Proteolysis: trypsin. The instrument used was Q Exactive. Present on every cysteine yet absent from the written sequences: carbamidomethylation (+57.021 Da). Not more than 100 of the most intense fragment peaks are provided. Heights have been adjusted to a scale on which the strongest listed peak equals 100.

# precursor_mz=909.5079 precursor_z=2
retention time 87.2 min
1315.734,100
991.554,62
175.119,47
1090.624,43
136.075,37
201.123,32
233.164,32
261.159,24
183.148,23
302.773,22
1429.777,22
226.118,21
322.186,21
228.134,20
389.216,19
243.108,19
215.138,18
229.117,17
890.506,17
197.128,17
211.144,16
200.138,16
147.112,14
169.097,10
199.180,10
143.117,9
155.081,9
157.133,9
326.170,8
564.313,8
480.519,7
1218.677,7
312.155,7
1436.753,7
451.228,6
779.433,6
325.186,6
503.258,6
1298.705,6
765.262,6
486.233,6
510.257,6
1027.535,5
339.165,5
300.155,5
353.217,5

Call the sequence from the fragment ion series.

Taking the precursor at m/z 909.5079 with its charge of 2+, we get a neutral mass of 1817.001 Da.

Reading from the C-terminal end, the y series starts at water plus a proton (19.018):
y1 175.119: +156.101 = R
y2 322.186: +147.067 = F
y3 451.228: +129.042 = tentatively E
y4 564.313: +113.085 = L/I
y? 890.506: +326.193 = a stretch that the mass alone does not identify
y? 991.554: +101.048 = T
y? 1090.624: +99.070 = V
y? 1218.677: +128.053 = Q
y? 1315.734: +97.057 = P
y? 1429.777: +114.043 = N
Last y ion to whole peptide (MH+): 388.23 = a stretch that the mass alone does not identify

b series, read from the N-terminus, beginning at a proton (1.007):
b2 261.159: +260.152 = a gap that could be F + L/I
b3 389.216: +128.057 = Q
b4 503.258: +114.042 = N

Reading, N- to C-terminus: (260.152 Da)QNPQVT(326.193 Da)L(129.042 Da)FR (unresolved stretches are given as masses). I and L are not distinguished.

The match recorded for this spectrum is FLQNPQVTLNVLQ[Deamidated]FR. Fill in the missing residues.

Gap 260.152 -> FL (260.152)
Gap 326.193 -> LNV (326.195)
Gap 129.042 -> Q[Deamidated] (129.043)
Total: 1816.984 Da calculated, 1817.001 Da from the precursor.

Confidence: 90%
Ion assignments:
1315.734 → y11
991.554 → y8
175.119 → y1
1090.624 → y9
201.123 → int(VT)
233.164 → a2
261.159 → b2
1429.777 → y12
226.118 → int(PQ)
322.186 → y2
228.134 → int(QV)
389.216 → b3
243.108 → int(QN)
215.138 → int(TL)
890.506 → y7
197.128 → int(TL-H2O)
200.138 → int(QV-CO)
564.313 → y4
1218.677 → y10
451.228 → y3
325.186 → int(PQV)
503.258 → b4
1298.705 → y11-NH3
486.233 → b4-NH3